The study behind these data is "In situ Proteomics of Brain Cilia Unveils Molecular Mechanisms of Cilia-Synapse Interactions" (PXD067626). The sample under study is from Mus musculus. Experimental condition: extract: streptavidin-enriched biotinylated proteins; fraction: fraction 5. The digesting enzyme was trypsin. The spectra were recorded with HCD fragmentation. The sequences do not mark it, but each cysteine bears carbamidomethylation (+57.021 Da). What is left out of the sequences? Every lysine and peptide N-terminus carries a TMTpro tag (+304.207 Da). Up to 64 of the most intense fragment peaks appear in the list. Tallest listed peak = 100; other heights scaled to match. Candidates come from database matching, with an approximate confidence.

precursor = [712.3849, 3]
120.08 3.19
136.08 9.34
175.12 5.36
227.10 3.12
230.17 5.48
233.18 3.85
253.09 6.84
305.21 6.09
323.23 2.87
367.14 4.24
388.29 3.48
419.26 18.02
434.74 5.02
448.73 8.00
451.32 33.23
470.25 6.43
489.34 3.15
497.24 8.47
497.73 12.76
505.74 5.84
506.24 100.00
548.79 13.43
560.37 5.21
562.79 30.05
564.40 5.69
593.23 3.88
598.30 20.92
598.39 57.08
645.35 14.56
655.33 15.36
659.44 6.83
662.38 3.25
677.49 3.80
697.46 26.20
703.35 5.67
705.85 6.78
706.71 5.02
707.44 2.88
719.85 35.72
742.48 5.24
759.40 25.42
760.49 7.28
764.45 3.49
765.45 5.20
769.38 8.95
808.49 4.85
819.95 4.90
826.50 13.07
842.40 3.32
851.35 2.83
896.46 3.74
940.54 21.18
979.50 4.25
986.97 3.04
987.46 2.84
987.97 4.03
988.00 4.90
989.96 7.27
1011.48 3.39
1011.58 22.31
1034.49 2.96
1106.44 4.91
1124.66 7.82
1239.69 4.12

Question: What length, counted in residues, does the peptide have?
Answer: A total of 13 residues.

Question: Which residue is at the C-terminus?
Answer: Lysine, symbol K.

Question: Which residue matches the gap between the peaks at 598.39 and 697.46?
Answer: Between the peaks lies a gap of 99.07, matching valine (V), for which the residue mass is 99.07.

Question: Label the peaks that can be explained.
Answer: 120.08 is imm F | 227.10 is int. PE | 253.09 is int. HD | 305.21 is cleaved tag | 367.14 is int. NHD | 419.26 is b1 | 448.73 is b5++ | 451.32 is y1 | 497.24 is b6-H2O++ | 497.73 is b6-NH3++ | 506.24 is b6++ | 562.79 is b7++ | 593.23 is int. PENHD | 598.30 is b8++ | 598.39 is y2 | 645.35 is b3 | 655.33 is b9++ | 697.46 is y3 | 706.71 is p-NH3+++ | 719.85 is b10++ | 759.40 is b4 | 769.38 is b11++ | 808.49 is y4-H2O | 826.50 is y4 | 896.46 is b5 | 940.54 is y5 | 1011.48 is b6 | 1011.58 is y6 | 1124.66 is y7 | 1239.69 is y8

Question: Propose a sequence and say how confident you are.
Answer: NPENHDIANEVFK
Posterior probability: 99%

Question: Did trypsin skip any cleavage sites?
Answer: Count: 0.

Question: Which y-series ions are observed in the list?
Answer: y1, y2, y3, y4, y5, y6, y7 and y8.